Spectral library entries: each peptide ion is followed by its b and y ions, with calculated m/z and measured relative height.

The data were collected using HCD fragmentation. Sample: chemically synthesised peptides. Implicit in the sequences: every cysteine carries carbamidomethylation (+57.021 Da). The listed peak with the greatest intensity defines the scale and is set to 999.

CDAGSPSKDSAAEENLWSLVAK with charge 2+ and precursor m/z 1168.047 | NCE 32
147.113 111 y1
218.150 389 y2
276.065 148 b2
317.218 407 y3
347.102 278 b3
404.123 74 b4
430.302 314 y4
491.155 278 b5
517.334 518 y5
703.414 296 y6
760.302 777 b15++
816.498 111 y7
816.844 999 b16++
909.884 148 b17++
918.362 240 b9
922.973 999 y17++
930.541 130 y8
953.400 259 b18++
966.489 240 y18++
1030.518 703 y20++
1059.583 111 y9
1076.431 130 b11
1147.468 111 b12
1188.626 111 y10
1259.663 333 y11
1276.511 130 b13
1330.700 111 y12
1417.732 222 y13
1532.759 314 y14
1632.681 130 b16
1844.939 130 y17

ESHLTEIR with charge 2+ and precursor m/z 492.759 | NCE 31
175.119 160 y1
217.082 20 b2
288.203 519 y2
354.141 240 b3
384.722 599 y6++
417.246 110 y3
428.238 180 y7++
467.225 50 b4
518.293 789 y4
568.273 20 b5
631.377 999 y5
697.315 40 b6
768.436 130 y6
855.468 20 y7

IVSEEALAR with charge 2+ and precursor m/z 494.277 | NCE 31
175.119 40 y1
213.160 190 b2
246.156 20 y2
300.192 20 b3
359.240 20 y3
430.277 60 y4
559.320 110 y5
688.362 80 y6
775.394 999 y7
874.463 120 y8

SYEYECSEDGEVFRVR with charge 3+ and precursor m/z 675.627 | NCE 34
175.119 280 y1
251.103 569 b2
274.187 70 y2
338.716 60 y5++
380.145 210 b3
430.288 20 y3
431.748 999 y7++
489.262 160 y8++
553.783 80 y9++
577.357 20 y4
597.299 320 y10++
677.314 679 y11++
741.836 529 y12++
823.367 929 y13++
862.489 220 y7
887.889 829 y14++
969.420 20 y15++
977.516 30 y8
1106.559 10 y9
1193.591 20 y10
1353.622 10 y11

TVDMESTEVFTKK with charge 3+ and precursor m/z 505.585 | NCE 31
147.113 170 y1
201.123 460 b2
262.166 20 y4++
275.208 100 y2
311.700 40 y5++
316.150 120 b3
376.255 160 y3
426.745 40 y7++
447.191 20 b4
470.261 100 y8++
523.324 330 y4
534.782 200 y9++
576.233 20 b5
600.302 260 y10++
622.392 200 y5
657.816 999 y11++
707.350 130 y12++
751.435 180 y6
852.483 210 y7
939.515 420 y8
1068.557 310 y9

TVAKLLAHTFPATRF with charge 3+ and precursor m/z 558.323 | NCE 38
166.086 170 y1
201.123 460 b2
272.160 50 b3
296.166 120 y5++
322.187 100 y2
400.255 20 b4
417.763 90 b8++
423.235 70 y3
468.287 40 b9++
488.754 90 y8++
494.272 100 y4
513.340 40 b5
524.272 30 y9++
580.814 40 y10++
591.325 999 y5
626.424 20 b6
637.356 100 y11++
697.461 100 b7
701.404 50 y12++
736.922 110 y13++
738.393 380 y6
834.520 20 b8
839.441 410 y7
976.500 190 y8
1047.537 170 y9
1160.621 70 y10
1273.705 30 y11

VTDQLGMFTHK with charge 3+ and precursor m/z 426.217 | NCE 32
147.113 480 y1
201.123 539 b2
284.172 420 y2
332.168 40 y5++
360.679 40 y6++
385.219 320 y3
444.209 120 b4
532.288 400 y4
589.287 50 y10++
663.328 180 y5
720.350 999 y6
833.434 420 y7
961.492 40 y8

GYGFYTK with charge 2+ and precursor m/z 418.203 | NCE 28
147.113 70 y1
221.092 130 b2
248.160 190 y2
278.114 30 b3
389.692 40 y6++
411.224 150 y3
558.292 80 y4
615.314 999 y5

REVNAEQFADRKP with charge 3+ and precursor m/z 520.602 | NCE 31
200.637 160 y3++
250.135 60 b4++
258.150 30 y4++
285.653 110 b5++
286.151 80 b2
293.669 160 y5++
350.175 270 b6++
367.203 310 y6++
385.219 150 b3
400.267 460 y3
414.204 100 b7++
431.233 150 y7++
487.738 60 b8++
495.754 50 y8++
499.262 500 b4
515.294 649 y4
523.257 30 b9++
531.272 40 y9++
570.299 999 b5
586.331 939 y5
588.294 20 y10++
699.342 909 b6
702.349 20 y12++
733.399 939 y6
827.401 629 b7
861.458 300 y7
974.469 90 b8
990.500 40 y8
1045.506 30 b9
1160.533 90 b10

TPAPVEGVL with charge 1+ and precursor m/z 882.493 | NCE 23
199.108 10 b2
270.145 30 b3
367.198 20 b4
417.234 20 y4
466.266 190 b5
595.309 380 b6
613.356 799 y6
652.330 150 b7
684.393 230 y7
751.398 999 b8
781.445 60 y8

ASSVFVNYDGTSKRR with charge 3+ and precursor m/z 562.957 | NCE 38
159.076 200 b2
175.119 380 y1
246.108 40 b3
331.220 20 y2
345.177 20 b4
352.712 799 y6++
410.225 50 y7++
459.315 10 y3
491.757 110 y8++
546.347 20 y4
548.778 420 y9++
598.313 539 y10++
671.847 999 y11++
704.416 180 y6
721.381 200 y12++
756.876 30 b14++
764.897 220 y13++
808.413 100 y14++
819.443 40 y7
982.506 20 y8
1096.549 30 y9

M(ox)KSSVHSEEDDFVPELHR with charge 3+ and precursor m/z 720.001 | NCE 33
175.119 130 y1
276.138 100 b2
312.178 20 y2
326.182 290 y5++
343.668 50 b6++
387.184 20 b7++
425.262 90 y3
451.705 30 b8++
554.305 40 y4
573.740 20 b10++
631.254 240 b11++
651.357 999 y5
686.329 20 b6
704.788 140 b12++
750.426 100 y6
754.322 20 b13++
805.366 50 y13++
897.494 80 y7
941.932 40 y16++
1012.521 70 y8
1127.548 40 y9
1261.500 50 b11
1408.568 20 b12

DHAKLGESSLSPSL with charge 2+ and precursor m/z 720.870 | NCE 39
110.071 100 H immonium
132.102 70 y1
219.134 470 y2
253.093 929 b2
316.187 999 y3
324.130 559 b3
403.219 130 y4
419.706 10 b8++
452.225 130 b4
463.222 20 b9++
559.309 10 y11++
563.280 10 b11++
565.309 150 b5
622.331 50 b6
751.373 60 b7
838.405 40 b8
925.437 50 b9
1038.521 30 b10
1125.553 30 b11